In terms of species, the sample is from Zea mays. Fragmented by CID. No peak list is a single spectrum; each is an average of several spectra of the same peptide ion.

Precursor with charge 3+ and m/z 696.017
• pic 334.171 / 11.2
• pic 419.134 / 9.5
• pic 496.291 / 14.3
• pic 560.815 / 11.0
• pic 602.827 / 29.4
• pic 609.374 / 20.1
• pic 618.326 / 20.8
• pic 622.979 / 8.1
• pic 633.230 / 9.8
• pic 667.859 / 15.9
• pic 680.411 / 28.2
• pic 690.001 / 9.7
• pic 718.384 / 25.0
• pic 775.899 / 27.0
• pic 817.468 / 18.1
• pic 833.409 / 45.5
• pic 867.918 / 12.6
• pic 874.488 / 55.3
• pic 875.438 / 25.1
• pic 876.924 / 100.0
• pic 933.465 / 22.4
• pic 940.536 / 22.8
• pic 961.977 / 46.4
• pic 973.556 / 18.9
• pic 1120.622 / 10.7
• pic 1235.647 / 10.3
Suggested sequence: YGLSDDTVDFVGHALALHR - 0.99
PTMs: none; Elemental formula: C93H140N26O29; Intensity explained: 85%; Stretches of unproven order: A16-R19
Fragment ions: 496.291 is y4 | 609.374 is y5 | 680.411 is y6 | 817.468 is y7 | 874.488 is y8 | 973.556 is y9 | 1120.622 is y10 | 560.815 is y10^2 | 1235.647 is y11 | 618.326 is y11^2 | 667.859 is y12^2 | 718.384 is y13^2 | 775.899 is y14^2 | 833.409 is y15^2 | 876.924 is y16^2 | 933.465 is y17^2 | 961.977 is y18^2 | 334.171 is b3 | 867.918 is y16-H2O^2 | 690.001 is prec-H2O^3 | 419.134 is int SDDT